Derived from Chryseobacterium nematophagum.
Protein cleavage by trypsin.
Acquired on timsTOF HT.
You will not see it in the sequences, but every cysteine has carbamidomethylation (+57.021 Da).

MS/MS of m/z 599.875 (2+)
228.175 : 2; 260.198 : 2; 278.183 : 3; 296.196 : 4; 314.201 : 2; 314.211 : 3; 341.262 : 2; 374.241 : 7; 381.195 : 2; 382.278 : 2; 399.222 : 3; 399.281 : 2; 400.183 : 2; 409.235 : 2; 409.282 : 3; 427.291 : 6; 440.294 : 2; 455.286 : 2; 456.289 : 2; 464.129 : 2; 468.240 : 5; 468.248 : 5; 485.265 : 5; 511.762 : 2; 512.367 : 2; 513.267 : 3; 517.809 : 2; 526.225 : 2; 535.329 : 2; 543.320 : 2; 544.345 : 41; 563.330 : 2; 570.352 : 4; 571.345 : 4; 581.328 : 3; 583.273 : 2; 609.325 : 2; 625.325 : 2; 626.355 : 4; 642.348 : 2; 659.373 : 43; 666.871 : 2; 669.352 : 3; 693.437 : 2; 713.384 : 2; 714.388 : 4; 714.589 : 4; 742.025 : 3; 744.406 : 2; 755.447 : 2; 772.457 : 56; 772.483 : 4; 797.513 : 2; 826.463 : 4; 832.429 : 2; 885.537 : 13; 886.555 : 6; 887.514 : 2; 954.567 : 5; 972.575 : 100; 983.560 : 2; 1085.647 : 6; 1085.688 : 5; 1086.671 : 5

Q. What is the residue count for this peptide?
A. The peptide has 11 residues.

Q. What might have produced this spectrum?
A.
  LLSLLDGLNIK (prob. 0.99)

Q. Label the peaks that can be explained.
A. y2 260.198, y3 374.241, y5 544.345, y6 659.373, y7 772.457, y8 885.537, y9 972.575, y10 1085.647, b3 314.211, b4 427.291, y6-NH3 642.348, y9-H2O 954.567, b3-H2O 296.196, b4-H2O 409.282, internal LLDG 399.222, internal DGLN 400.183

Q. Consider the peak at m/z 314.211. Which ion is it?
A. You are looking at b3 at m/z 314.211, which corresponds to the first 3 residues (LLS), charge 1+.